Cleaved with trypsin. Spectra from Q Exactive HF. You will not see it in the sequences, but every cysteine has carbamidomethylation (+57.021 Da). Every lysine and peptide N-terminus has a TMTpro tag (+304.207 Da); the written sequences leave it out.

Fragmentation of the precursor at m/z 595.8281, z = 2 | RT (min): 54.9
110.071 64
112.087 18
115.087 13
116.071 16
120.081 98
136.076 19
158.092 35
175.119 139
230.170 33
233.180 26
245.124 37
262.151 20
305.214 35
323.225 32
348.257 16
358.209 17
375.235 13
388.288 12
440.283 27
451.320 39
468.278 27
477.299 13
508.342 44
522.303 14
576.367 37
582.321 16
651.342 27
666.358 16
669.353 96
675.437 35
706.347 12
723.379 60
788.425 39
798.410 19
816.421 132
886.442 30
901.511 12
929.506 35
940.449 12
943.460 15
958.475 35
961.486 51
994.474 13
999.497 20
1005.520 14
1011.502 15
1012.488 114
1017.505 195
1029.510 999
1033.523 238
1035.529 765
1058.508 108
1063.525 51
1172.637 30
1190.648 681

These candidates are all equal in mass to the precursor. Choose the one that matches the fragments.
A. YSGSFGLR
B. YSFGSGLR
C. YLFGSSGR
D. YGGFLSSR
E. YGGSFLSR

E
Tally of matched b and y ions: 3 for A, 3 for B, 3 for C, 7 for D and 11 for E.

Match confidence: 99%
Assignments:
175.12: y1
262.15: y2
375.24: y3
522.30: y4
666.36: y6
723.38: y7
468.28: b1
582.32: b3
669.35: b4
816.42: b5
929.51: b6
158.09: y1-NH3
245.12: y2-NH3
358.21: y3-NH3
706.35: y7-NH3
651.34: b4-H2O
798.41: b5-H2O
440.28: a1
788.43: a5
901.51: a6
1190.65: p
112.09: immonium R-NH3
120.08: immonium F
136.08: immonium Y
305.21: intact tag